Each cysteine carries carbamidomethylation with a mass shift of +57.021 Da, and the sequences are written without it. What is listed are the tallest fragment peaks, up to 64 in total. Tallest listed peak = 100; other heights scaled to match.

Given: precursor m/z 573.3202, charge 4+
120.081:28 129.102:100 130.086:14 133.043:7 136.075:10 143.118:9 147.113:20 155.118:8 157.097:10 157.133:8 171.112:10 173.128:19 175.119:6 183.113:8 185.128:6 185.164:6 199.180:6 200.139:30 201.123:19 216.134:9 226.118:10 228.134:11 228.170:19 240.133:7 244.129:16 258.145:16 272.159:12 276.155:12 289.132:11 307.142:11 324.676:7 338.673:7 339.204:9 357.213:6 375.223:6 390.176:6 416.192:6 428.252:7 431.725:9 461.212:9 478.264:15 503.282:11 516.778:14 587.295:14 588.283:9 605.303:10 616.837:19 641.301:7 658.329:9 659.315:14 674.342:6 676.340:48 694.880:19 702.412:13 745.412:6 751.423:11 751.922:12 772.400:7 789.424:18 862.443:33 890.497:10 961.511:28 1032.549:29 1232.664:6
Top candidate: SKFGANAILGVSLAVCKAGAVEK
Confidence: 0.99
Modified residues: only the fixed ones; Elemental formula: C101H172N28O30S; Calculated mass: 2289.2515 Da; Backbone bonds with an ion: 14 of 22; Protein: Alpha-enolase (ENO1, P06733); Taxon: Homo sapiens; Observed mass: 2289.252 Da; Order taken from the database: S1-K2, F3-N6, G10-V11, S12-L13, K17-A18, G19-A20
Peaks accounted for: 120.081 -> imm. F | 129.102 -> y(1)-H2O | 130.086 -> y(1)-NH3 | 133.043 -> imm. C(cam) | 143.118 -> int. LG-CO | 147.113 -> y(1) | 157.097 -> int. GV | 157.133 -> int. AI-CO | 171.112 -> int. LG | 173.128 -> int. SL-CO | 183.113 -> int. SL-H2O | 185.128 -> int. AI | 200.139 -> int. KA | 201.123 -> int. SL | 216.134 -> b(2) | 226.118 -> int. GVS-H2O | 228.134 -> int. GAV | 244.129 -> int. GVS | 258.145 -> y(2)-H2O | 272.159 -> int. SLA | 276.155 -> y(2) | 289.132 -> int. CK | 338.673 -> b(7)²⁺ | 357.213 -> y(3)-H2O | 375.223 -> y(3) | 390.176 -> int. FGAN | 428.252 -> y(4)-H2O | 431.725 -> y(8)²⁺ | 503.282 -> y(5) | 516.778 -> y(10)²⁺ | 587.295 -> b(6)-H2O | 605.303 -> b(6) | 616.837 -> y(12)²⁺ | 658.329 -> b(7)-H2O | 659.315 -> b(7)-NH3 | 676.340 -> b(7) | 694.880 -> y(14)²⁺ | 702.412 -> y(7) | 751.423 -> y(15)²⁺ | 751.922 -> y(15)²⁺+i | 772.400 -> b(8)-NH3 | 789.424 -> b(8) | 862.443 -> y(8) | 961.511 -> y(9) | 1032.549 -> y(10) | 1232.664 -> y(12)

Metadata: The sample is from Homo sapiens. The digestion used trypsin. How were the ions fragmented? By HCD.